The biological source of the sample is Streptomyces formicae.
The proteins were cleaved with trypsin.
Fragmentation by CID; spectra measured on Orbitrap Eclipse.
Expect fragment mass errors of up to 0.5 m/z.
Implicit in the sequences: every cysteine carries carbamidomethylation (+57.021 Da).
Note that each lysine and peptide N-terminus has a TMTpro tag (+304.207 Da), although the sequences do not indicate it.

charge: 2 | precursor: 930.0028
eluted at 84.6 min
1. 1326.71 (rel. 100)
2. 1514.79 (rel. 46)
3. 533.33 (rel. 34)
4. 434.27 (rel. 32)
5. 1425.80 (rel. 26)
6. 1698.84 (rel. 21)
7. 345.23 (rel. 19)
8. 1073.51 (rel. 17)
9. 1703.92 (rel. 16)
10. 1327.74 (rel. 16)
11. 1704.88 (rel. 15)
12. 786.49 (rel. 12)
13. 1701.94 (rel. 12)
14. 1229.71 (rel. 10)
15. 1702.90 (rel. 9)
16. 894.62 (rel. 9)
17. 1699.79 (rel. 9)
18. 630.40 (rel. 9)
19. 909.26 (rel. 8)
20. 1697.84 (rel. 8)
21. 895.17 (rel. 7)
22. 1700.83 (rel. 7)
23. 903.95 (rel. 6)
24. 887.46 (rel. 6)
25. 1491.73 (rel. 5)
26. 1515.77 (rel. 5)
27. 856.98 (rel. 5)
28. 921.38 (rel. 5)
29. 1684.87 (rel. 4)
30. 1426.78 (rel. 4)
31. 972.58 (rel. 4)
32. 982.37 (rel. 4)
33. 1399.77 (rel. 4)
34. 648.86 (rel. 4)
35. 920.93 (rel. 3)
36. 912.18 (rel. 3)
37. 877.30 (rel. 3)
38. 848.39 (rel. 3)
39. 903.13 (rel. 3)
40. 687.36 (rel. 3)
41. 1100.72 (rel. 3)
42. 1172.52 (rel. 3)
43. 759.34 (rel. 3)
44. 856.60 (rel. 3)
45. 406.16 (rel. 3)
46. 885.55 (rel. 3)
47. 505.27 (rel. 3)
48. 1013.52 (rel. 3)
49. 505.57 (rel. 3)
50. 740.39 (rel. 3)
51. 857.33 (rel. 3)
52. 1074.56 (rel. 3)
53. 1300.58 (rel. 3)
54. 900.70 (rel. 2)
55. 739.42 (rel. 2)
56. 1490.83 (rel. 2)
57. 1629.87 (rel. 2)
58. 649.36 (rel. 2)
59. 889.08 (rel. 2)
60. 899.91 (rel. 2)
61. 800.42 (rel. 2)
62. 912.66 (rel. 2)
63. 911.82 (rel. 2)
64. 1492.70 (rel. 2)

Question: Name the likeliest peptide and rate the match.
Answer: EVPGVWQEAVDGIR - near certain

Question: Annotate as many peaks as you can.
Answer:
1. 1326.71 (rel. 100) y12
2. 1514.79 (rel. 46) b11
3. 533.33 (rel. 34) b2
4. 434.27 (rel. 32) b1
5. 1425.80 (rel. 26) y13
6. 1698.84 (rel. 21) none
7. 345.23 (rel. 19) y3
8. 1073.51 (rel. 17) y9
9. 1703.92 (rel. 16) none
10. 1327.74 (rel. 16) y12 isotope
11. 1704.88 (rel. 15) none
12. 786.49 (rel. 12) b5
13. 1701.94 (rel. 12) none
14. 1229.71 (rel. 10) b8 or y11
15. 1702.90 (rel. 9) none
16. 894.62 (rel. 9) none
17. 1699.79 (rel. 9) none
18. 630.40 (rel. 9) y6 or b3
19. 909.26 (rel. 8) none
20. 1697.84 (rel. 8) none
21. 895.17 (rel. 7) none
22. 1700.83 (rel. 7) none
23. 903.95 (rel. 6) none
24. 887.46 (rel. 6) y8
25. 1491.73 (rel. 5) none
26. 1515.77 (rel. 5) b11 isotope
27. 856.98 (rel. 5) none
28. 921.38 (rel. 5) none
29. 1684.87 (rel. 4) b13
30. 1426.78 (rel. 4) y13 isotope
31. 972.58 (rel. 4) b6
32. 982.37 (rel. 4) none
33. 1399.77 (rel. 4) b10
34. 648.86 (rel. 4) none
35. 920.93 (rel. 3) none
36. 912.18 (rel. 3) none
37. 877.30 (rel. 3) none
38. 848.39 (rel. 3) none
39. 903.13 (rel. 3) none
40. 687.36 (rel. 3) b4
41. 1100.72 (rel. 3) b7
42. 1172.52 (rel. 3) y10
43. 759.34 (rel. 3) y7
44. 856.60 (rel. 3) none
45. 406.16 (rel. 3) none
46. 885.55 (rel. 3) none
47. 505.27 (rel. 3) a2
48. 1013.52 (rel. 3) none
49. 505.57 (rel. 3) none
50. 740.39 (rel. 3) none
51. 857.33 (rel. 3) none
52. 1074.56 (rel. 3) y9 isotope
53. 1300.58 (rel. 3) b9
54. 900.70 (rel. 2) none
55. 739.42 (rel. 2) none
56. 1490.83 (rel. 2) none
57. 1629.87 (rel. 2) none
58. 649.36 (rel. 2) none
59. 889.08 (rel. 2) none
60. 899.91 (rel. 2) none
61. 800.42 (rel. 2) none
62. 912.66 (rel. 2) none
63. 911.82 (rel. 2) none
64. 1492.70 (rel. 2) none

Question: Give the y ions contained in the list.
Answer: y3, y7, y8, y9, y10, y12 and y13.

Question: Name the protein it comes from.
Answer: DNA-binding protein (KY5_0337, A0A291Q1I0), residues 106 to 119.

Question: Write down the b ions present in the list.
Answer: b1, b2, b4, b5, b6, b7, b9, b10, b11 and b13.

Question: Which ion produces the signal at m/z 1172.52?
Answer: That's y10 at m/z 1172.52, in other words the last 10 residues (VWQEAVDGIR), charge 1+.